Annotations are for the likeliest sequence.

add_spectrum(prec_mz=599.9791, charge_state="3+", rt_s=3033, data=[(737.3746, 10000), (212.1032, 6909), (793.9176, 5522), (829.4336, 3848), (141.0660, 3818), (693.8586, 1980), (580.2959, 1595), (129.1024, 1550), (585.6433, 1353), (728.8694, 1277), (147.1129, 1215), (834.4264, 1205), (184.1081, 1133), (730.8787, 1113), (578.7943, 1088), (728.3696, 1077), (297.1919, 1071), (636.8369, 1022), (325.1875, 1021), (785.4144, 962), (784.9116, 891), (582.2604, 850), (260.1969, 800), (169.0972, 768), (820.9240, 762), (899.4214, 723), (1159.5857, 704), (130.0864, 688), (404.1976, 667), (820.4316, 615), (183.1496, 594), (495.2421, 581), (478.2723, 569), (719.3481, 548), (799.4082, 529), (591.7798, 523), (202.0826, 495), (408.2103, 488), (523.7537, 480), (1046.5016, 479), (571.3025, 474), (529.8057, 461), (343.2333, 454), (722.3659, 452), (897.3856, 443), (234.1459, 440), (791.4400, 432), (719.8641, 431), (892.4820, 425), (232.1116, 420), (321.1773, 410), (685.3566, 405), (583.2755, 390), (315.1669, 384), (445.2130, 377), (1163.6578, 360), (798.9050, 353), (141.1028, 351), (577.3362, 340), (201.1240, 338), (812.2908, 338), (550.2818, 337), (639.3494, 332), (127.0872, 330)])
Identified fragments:
y1: 147.1129
y2: 234.1459
y3: 321.1773
y4: 408.2103
y5: 495.2421
y10: 1046.5016
y10++: 523.7537
y11: 1159.5857
y11++: 580.2959
y12++: 636.8369
y13++: 693.8586
y14++: 737.3746
y15++: 793.9176
y16++: 829.4336
b1: 141.0660
b2: 212.1032
b3: 325.1875
b6: 639.3494
y1-H2O: 129.1024
y1-NH3: 130.0864
y14-H2O++: 728.3696
y15-H2O++: 784.9116
y16-H2O++: 820.4316
y16-NH3++: 820.9240
a2: 184.1081
a3: 297.1919
IS internal: 201.1240
SN internal: 202.0826
ISN internal: 315.1669
y14-H2O++ 13C: 728.8694
y15-H2O++ 13C: 785.4144
Peptide call: (+43.01)-PAISNILNRGHSSSSSK (confidence 99%)
Formula: C73H124N26O27 | Error: +1.4 ppm | Bond coverage: 12 of 16 | Protein match: Zinc finger protein 280C (ZNF280C, Q8ND82) | Protein positions: 56-72 | Neutral mass: 1796.915 Da | Order not fixed by the main ion series: N8-S12

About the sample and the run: The specimen is from Homo sapiens. Experimental condition: strain: U2OS; treatment: hydroxyurea; time: 24 h; extract: His10-SUMO-2 conjugate purification (denaturing). The peptides come from proteins digested with trypsin. The method of fragmentation was HCD.